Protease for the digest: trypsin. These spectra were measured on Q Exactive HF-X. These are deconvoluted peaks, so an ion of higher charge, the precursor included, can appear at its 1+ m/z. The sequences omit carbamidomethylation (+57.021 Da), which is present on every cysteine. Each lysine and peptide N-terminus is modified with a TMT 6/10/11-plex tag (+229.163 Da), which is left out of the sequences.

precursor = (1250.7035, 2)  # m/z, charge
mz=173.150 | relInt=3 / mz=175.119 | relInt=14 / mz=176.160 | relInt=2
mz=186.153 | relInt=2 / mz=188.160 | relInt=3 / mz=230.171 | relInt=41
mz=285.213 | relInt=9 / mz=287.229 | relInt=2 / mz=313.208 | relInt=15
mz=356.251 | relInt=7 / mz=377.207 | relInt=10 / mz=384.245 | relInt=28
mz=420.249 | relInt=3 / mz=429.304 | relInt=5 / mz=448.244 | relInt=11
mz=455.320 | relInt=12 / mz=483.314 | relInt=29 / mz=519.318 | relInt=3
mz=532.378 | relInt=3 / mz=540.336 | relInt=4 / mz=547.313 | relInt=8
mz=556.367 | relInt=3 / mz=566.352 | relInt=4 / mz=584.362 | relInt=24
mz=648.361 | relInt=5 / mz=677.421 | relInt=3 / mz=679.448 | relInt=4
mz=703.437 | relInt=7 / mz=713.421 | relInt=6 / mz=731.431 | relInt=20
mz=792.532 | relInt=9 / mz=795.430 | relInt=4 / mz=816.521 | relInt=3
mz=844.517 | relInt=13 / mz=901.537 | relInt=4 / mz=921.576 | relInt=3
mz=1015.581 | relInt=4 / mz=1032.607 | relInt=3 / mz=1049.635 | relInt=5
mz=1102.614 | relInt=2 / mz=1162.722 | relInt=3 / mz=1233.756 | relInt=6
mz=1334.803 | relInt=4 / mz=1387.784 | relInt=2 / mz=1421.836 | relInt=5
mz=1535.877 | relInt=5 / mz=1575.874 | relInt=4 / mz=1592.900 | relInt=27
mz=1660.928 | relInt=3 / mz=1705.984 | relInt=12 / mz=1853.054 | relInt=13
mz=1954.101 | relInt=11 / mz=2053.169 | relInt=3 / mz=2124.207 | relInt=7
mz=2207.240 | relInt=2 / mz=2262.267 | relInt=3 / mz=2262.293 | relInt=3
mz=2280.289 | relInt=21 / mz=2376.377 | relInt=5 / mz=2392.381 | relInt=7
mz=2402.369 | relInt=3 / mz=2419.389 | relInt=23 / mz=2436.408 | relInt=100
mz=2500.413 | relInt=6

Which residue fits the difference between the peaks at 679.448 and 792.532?
Taking the difference yields 113.084, in agreement with leucine or isoleucine (L/I), residue mass 113.084.

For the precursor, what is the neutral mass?
2499.392 Da. Working: subtract the proton mass 1.00728 from the m/z, then multiply by 2.

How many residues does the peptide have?
It contains 18 residues.

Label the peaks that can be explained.
y(1) at 175.12 | y(2) at 532.38 | y(3) at 679.45 | y(4) at 792.53 | y(5) at 921.58 | y(6) at 1049.64 | y(7) at 1162.72 | y(8) at 1233.76 | y(9) at 1334.80 | y(10) at 1421.84 | y(11) at 1535.88 | y(12) at 1592.90 | y(13) at 1705.98 | y(14) at 1853.05 | y(15) at 1954.10 | y(16) at 2053.17 | y(17) at 2124.21 | b(1) at 377.21 | b(2) at 448.24 | b(3) at 547.31 | b(4) at 648.36 | b(5) at 795.43 | y(6)-NH3 at 1032.61 | y(12)-NH3 at 1575.87 | b(2)-CH4SO at 384.25 | b(3)-CH4SO at 483.31 | b(4)-CH4SO at 584.36 | b(5)-CH4SO at 731.43 | b(6)-CH4SO at 844.52 | b(7)-CH4SO at 901.54 | b(8)-CH4SO at 1015.58 | b(9)-CH4SO at 1102.61 | b(12)-CH4SO at 1387.78 | b(17)-CH4SO at 2262.29 | a(2) at 420.25 | a(3) at 519.32 | parent at 2500.41 | intact tag at 230.17

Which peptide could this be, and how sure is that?
M[Oxidation]AVTFIGNSTAIQELFKR (near certain)

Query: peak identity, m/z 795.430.
The ion observed at m/z 795.430 is b(5). It represents the first 5 residues (MAVTF), charge 1+.

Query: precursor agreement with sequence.
Theoretical m/z = 1250.7035, thus error = 0.0 ppm.